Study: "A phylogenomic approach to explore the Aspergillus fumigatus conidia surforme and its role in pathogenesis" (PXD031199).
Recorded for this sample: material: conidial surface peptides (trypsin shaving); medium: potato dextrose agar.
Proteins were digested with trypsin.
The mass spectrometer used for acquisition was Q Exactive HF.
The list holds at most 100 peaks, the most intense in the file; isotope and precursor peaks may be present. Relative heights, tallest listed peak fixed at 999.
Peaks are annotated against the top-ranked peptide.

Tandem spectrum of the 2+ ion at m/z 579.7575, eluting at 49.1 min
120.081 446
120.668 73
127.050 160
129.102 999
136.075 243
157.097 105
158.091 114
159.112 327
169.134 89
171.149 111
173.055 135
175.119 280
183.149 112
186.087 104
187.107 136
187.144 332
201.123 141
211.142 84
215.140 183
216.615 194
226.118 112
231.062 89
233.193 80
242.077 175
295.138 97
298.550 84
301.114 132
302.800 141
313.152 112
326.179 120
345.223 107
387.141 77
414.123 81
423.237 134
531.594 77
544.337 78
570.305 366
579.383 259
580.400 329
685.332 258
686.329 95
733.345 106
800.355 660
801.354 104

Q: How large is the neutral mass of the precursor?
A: 1157.500 Da, i.e. (m/z − 1.00728) × 2.

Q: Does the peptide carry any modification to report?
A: No, none.

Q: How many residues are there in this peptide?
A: Residue count: 10.

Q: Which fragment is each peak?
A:
- y1 +R, 175.12
- y3 +FT, 423.24
- y4 +F, 570.31
- y5 +D, 685.33
- y6 +D, 800.36
- b2 +GD, 173.06
- y1-NH3, 158.09
- b3-H2O, 242.08
- immonium F, 120.08
- y5+i, 686.33
- y6+i, 801.35

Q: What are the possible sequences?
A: GDSVDDFFTR
Match confidence: high

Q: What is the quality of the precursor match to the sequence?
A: Taking 579.7567 as the calculated m/z, the error equals +1.3 ppm.

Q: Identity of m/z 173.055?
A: Ion: b2. m/z: 173.055. Corresponds to the first 2 residues (GD), charge 1+.

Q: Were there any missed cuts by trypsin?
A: No site was missed.

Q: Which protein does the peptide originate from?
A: Alpha-mannosidase (AFUA_3G08200, Q4WX47, Aspergillus fumigatus), residues 526 to 535.